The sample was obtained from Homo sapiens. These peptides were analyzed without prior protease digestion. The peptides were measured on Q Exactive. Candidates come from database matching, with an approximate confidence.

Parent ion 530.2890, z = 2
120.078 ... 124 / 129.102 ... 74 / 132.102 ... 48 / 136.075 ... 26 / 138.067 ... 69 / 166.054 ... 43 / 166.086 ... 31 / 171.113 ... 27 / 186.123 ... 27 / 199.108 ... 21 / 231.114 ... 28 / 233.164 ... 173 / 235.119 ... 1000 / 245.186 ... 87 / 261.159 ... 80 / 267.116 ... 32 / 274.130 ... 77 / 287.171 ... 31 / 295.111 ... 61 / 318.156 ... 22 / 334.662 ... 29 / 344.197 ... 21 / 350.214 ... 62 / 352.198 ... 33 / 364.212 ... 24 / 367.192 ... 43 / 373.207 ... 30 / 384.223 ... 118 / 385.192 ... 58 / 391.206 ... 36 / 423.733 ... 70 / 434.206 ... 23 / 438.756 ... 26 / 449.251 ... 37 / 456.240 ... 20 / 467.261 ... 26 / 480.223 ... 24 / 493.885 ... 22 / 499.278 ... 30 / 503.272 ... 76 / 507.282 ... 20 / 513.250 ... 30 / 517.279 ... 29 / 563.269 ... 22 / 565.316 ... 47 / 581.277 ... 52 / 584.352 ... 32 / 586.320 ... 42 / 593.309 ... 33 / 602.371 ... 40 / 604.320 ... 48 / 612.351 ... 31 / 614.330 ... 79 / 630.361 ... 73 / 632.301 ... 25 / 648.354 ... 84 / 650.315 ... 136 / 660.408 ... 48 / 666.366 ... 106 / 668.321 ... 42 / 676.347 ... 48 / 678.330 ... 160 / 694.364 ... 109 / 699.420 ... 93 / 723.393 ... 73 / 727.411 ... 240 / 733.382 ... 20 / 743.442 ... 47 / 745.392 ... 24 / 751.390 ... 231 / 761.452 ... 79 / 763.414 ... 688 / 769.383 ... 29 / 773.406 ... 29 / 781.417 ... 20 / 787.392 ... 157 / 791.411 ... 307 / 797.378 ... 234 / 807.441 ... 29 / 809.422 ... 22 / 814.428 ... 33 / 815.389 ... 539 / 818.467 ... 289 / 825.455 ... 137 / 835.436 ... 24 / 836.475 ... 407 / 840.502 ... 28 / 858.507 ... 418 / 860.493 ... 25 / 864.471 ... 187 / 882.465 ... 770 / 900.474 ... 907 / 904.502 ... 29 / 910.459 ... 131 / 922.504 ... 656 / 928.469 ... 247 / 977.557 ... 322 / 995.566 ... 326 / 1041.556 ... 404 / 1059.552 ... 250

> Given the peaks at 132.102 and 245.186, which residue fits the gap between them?
With a residue mass of 113.084, leucine or isoleucine (L/I) matches the gap of 113.084.

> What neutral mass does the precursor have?
Evaluating 2 × (m/z − 1.00728) gives 1058.563 Da.

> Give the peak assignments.
m/z 132.102: y1+
m/z 245.186: y2+
m/z 825.455: y7+
m/z 922.504: y8+
m/z 235.119: b2+
m/z 668.321: b6+
m/z 334.662: b6++
m/z 815.389: b7+
m/z 928.469: b8+
m/z 660.408: y6-CH4SO+
m/z 761.452: y7-CH4SO+
m/z 807.441: y7-H2O+
m/z 858.507: y8-CH4SO+
m/z 904.502: y8-H2O+
m/z 318.156: b3-H2O+
m/z 503.272: b5-H2O+
m/z 604.320: b6-CH4SO+
m/z 650.315: b6-H2O+
m/z 751.390: b7-CH4SO+
m/z 797.378: b7-H2O+
m/z 864.471: b8-CH4SO+
m/z 910.459: b8-H2O+
m/z 787.392: a7+
m/z 900.474: a8+
m/z 287.171: internal TGK
m/z 384.223: internal PTGK
m/z 434.206: internal TGKM[Oxidation]
m/z 678.330: internal PTGKM[Oxidation]F
m/z 120.078: imm F

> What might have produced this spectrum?
1) HPTGKM[Oxidation]FIL, high, 99%

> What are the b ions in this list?
b2, b6, b7 and b8.

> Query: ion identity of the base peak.
The ion observed at m/z 235.119 is b2+. It represents the first 2 residues (HP), charge 1+.